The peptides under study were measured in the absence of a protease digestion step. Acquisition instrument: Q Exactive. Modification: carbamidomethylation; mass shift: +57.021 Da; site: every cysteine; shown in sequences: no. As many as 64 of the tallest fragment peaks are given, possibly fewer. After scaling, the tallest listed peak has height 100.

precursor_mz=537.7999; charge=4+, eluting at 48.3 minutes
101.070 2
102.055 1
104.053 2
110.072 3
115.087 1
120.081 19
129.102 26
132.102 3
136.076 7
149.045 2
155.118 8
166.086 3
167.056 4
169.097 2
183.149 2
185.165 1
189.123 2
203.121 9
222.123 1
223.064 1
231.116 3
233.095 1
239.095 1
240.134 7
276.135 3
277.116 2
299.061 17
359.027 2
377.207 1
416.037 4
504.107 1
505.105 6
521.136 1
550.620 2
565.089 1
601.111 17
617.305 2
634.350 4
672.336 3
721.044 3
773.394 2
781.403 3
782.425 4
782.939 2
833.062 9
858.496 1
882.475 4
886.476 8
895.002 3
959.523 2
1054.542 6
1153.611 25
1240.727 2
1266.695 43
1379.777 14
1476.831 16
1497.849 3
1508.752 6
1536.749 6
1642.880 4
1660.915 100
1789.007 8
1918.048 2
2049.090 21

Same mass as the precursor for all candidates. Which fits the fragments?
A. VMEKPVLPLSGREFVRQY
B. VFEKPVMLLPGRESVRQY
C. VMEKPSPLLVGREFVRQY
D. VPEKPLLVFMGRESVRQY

C

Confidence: good, 90%
Matched peaks: 101.070 is imm. Q, 102.055 is imm. E, 104.053 is imm. M, 120.081 is imm. F, 136.076 is imm. Y, 203.121 is a2, 231.116 is b2, 277.116 is EF internal, 672.336 is b6, 882.475 is b8, 895.002 is y15^2, 959.523 is y16^2, 1054.542 is y8, 1153.611 is y9, 1266.695 is y10, 1379.777 is y11, 1476.831 is y12, 1660.915 is y14, 1789.007 is y15, 1918.048 is y16, 2049.090 is y17